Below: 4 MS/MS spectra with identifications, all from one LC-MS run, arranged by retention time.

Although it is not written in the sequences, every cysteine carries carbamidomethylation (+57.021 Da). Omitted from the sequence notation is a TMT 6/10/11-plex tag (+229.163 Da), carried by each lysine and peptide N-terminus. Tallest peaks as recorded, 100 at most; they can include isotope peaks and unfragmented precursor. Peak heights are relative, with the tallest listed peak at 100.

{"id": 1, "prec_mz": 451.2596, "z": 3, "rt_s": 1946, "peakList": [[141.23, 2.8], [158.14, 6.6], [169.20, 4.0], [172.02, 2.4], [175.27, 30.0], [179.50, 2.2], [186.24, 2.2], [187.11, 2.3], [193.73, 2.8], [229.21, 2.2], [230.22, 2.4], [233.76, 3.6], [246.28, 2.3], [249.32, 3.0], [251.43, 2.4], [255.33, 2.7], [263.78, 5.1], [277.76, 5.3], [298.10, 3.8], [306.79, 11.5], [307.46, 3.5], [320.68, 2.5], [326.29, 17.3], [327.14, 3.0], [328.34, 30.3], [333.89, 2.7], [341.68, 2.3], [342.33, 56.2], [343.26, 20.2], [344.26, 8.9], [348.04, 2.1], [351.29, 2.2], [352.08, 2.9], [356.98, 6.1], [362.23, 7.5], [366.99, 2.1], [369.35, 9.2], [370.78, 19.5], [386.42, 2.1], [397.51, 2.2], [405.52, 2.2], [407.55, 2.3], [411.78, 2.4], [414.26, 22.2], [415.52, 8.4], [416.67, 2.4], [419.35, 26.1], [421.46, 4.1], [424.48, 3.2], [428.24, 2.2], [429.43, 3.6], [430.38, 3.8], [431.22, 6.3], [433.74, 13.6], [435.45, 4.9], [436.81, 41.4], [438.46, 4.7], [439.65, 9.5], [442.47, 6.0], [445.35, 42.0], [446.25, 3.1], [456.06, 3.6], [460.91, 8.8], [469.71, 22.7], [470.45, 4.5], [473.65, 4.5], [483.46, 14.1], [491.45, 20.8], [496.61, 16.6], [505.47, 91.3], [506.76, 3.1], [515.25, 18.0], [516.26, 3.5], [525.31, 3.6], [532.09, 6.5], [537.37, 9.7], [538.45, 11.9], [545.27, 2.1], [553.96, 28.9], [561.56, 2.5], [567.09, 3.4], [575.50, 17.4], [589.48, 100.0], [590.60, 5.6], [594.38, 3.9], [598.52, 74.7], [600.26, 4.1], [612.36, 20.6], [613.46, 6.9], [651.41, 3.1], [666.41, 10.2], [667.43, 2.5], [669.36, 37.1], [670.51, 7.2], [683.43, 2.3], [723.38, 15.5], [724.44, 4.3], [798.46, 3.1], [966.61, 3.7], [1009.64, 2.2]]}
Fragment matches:
y1-NH3: 158.14
y1: 175.27
y6(2+): 306.79
y7-H2O(2+) or y3-NH3: 326.29
b4(2+): 342.33
y3: 343.26
b5(2+): 370.78
y4: 414.26
b6(2+): 419.35
parent-H2O(3+): 445.35
b7-H2O(2+): 460.91
b7(2+): 469.71
b8(2+): 505.47
y5: 515.25
y5 iso1: 516.26
b3-NH3: 537.37
b9(2+): 553.96
b10(2+): 589.48
y6: 612.36
y6 iso1: 613.46
b4-NH3: 666.41
b4-NH3 iso1: 667.43
y7: 669.36
y7 iso1: 670.51
b4: 683.43
b5-NH3: 723.38
b5-NH3 iso1: 724.44
y8: 798.46
y10: 966.61
b8: 1009.64
Peptide call: RPAEGPTAPAR [99%]
Theoretical neutral mass: 1350.7571 Da
Mass error: -0.1 ppm
Protein: Ubiquitin fusion degradation protein 1 (PAPYR_2123, A0ABQ8UQW0)

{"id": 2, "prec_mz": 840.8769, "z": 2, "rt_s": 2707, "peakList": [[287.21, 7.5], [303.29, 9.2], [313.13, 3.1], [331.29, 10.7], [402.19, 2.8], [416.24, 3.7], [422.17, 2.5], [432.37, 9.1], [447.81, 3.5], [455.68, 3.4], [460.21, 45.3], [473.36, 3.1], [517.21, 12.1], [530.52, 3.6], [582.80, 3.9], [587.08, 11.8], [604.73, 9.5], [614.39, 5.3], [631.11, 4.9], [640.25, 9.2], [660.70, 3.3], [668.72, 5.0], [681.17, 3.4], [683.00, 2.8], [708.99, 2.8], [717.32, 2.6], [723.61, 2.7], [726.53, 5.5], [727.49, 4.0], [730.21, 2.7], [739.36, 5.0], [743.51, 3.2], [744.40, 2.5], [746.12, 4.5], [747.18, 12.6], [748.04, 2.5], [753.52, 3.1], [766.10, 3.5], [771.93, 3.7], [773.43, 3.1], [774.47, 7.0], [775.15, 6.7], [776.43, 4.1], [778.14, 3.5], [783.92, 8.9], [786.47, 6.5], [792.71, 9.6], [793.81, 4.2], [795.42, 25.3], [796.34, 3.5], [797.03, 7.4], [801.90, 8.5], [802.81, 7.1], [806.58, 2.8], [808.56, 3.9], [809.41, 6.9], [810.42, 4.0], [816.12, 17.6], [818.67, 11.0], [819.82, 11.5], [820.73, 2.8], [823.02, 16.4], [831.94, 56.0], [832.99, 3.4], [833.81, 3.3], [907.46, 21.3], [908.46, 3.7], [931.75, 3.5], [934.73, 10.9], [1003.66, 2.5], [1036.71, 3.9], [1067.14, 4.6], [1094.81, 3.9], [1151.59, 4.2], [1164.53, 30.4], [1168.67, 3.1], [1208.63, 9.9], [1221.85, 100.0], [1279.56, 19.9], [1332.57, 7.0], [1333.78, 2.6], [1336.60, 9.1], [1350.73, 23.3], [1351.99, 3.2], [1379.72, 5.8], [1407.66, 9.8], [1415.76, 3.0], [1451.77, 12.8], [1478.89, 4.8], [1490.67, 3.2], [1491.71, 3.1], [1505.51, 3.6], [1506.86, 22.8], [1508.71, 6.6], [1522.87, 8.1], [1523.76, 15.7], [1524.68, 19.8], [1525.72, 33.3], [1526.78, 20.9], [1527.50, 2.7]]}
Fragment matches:
a1: 303.29
b1: 331.29
y4: 402.19
a2: 432.37
b2: 460.21
y5: 473.36
b3: 517.21
y6: 530.52
b4: 614.39
y8: 747.18
y8 iso1: 748.04
b5: 774.47
parent-H2O(2+): 831.94
y9: 907.46
y9 iso1: 908.46
b8: 1151.59
y11: 1164.53
b9: 1208.63
y12: 1221.85
b10: 1279.56
y13-H2O: 1332.57
b11: 1336.60
y13: 1350.73
b12: 1407.66
b13: 1506.86
Peptide call: TEGPCCCGGAGAVR [99%]
Theoretical neutral mass: 1679.7381 Da
Mass error: +0.7 ppm
Protein: CDK5 regulatory subunit-associated protein (PAPYR_4026, A0ABQ8UL81)

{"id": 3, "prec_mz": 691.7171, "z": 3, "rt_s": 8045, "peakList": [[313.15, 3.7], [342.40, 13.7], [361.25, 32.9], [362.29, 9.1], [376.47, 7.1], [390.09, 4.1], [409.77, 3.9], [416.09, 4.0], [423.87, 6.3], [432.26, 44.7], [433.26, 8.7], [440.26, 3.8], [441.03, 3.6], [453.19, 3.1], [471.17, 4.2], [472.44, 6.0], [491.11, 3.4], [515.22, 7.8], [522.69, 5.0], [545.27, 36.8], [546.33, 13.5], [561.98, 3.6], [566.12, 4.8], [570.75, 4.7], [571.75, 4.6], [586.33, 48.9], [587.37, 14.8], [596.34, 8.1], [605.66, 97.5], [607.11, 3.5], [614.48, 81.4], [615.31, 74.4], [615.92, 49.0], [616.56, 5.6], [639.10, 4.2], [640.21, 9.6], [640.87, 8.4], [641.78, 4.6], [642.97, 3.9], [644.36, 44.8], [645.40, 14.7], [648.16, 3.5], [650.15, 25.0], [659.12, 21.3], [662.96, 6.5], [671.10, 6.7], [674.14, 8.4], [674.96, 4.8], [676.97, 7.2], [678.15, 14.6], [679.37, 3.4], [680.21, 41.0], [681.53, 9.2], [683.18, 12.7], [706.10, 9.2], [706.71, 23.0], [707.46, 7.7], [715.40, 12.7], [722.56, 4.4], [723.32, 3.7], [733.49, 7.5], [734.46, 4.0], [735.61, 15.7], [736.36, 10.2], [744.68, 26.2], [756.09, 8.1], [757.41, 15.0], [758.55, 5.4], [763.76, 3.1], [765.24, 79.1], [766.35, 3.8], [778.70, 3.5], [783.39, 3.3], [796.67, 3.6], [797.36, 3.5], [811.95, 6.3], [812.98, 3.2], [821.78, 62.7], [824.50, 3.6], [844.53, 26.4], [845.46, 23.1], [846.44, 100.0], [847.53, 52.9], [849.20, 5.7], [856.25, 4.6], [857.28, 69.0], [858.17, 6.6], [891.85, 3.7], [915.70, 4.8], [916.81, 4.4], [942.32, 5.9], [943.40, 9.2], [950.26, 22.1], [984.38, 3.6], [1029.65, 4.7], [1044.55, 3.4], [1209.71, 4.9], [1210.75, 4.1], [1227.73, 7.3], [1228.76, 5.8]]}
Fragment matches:
b5(2+): 342.40
y2: 361.25
y2 iso1: 362.29
y3: 432.26
y3 iso1: 433.26
y4: 545.27
y4 iso1: 546.33
b4: 586.33
b4 iso1: 587.37
y11(2+): 614.48
y5: 644.36
y5 iso1: 645.40
b11(2+): 659.12
b12(2+): 715.40
y13-H2O(2+): 735.61
y13(2+): 744.68
b13-H2O(2+): 756.09
y6: 757.41
y6 iso1: 758.55
b13(2+): 765.24
b14(2+): 821.78
y7: 844.53
b6: 846.44
b6 iso1: 847.53
b15(2+): 857.28
b7: 943.40
b16(2+): 950.26
y9: 1029.65
b8: 1044.55
y11: 1227.73
y11 iso1: 1228.76
Peptide call: ADVAPYPTNASLVLAWR [99%]
Theoretical neutral mass: 2072.1258 Da
Mass error: +1.8 ppm
Protein: Inositol 1 (PAPYR_211, A0ABQ8UZI5)

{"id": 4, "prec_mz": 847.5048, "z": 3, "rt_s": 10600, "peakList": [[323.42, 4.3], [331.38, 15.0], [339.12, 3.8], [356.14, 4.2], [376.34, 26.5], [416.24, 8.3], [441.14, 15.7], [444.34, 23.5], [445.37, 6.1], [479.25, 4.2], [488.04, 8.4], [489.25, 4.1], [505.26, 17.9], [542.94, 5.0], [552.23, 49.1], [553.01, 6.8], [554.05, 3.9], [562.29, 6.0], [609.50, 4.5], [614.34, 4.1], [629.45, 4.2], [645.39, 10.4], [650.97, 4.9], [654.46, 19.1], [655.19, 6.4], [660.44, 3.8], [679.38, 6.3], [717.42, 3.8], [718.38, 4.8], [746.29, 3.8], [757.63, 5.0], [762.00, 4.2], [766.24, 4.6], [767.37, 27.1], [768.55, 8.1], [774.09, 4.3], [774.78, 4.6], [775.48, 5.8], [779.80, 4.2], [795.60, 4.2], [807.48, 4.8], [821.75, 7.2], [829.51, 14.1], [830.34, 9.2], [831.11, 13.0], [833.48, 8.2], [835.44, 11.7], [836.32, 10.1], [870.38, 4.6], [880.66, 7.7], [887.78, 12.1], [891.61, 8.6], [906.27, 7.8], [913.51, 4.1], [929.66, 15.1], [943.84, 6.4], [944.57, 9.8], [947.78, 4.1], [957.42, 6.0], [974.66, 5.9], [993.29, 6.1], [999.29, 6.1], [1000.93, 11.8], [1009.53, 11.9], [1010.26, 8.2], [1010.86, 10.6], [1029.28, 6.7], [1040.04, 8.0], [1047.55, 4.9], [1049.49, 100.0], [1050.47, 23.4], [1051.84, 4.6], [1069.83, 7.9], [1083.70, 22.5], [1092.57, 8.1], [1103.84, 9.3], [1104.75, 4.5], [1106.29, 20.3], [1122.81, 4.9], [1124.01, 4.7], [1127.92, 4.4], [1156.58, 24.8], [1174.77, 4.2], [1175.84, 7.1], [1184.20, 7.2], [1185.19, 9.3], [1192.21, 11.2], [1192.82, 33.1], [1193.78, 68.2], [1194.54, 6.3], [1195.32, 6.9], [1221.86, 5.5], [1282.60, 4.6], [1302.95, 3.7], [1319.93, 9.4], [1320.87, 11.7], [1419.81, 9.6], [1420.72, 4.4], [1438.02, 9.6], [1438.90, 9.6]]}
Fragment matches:
b1: 331.38
y1: 376.34
a2: 416.24
b2: 444.34
b2 iso1: 445.37
y6(2+): 488.04
y7(2+): 552.23
y3: 645.39
b4: 654.46
y9(2+): 660.44
b5: 767.37
b5 iso1: 768.55
y12(2+): 831.11
b6: 880.66
y13(2+): 887.78
y6: 974.66
y15(2+): 1000.93
b7: 1009.53
y16(2+): 1049.49
y7: 1103.84
b8: 1122.81
b9: 1221.86
b11-H2O: 1419.81
b11-H2O iso1: 1420.72
b11: 1438.02
b11 iso1: 1438.90
Peptide call: TLPLLLELVTDEAEELRK [99%]
Theoretical neutral mass: 2539.4879 Da
Mass error: +1.9 ppm
Protein: Cleavage polyadenylation specificity factor (PAPYR_6886, A0ABQ8UEC4)

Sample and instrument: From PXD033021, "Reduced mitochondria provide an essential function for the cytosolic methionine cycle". The sample was obtained from Paratrimastix pyriformis. The sample: material: cells; tmt channels: differential centrifugation subcellular fractions (LOPIT). The protease here was trypsin. Instrument = Orbitrap Fusion; fragmentation = CID. Fragment masses are of low resolution, good to about 0.5 m/z.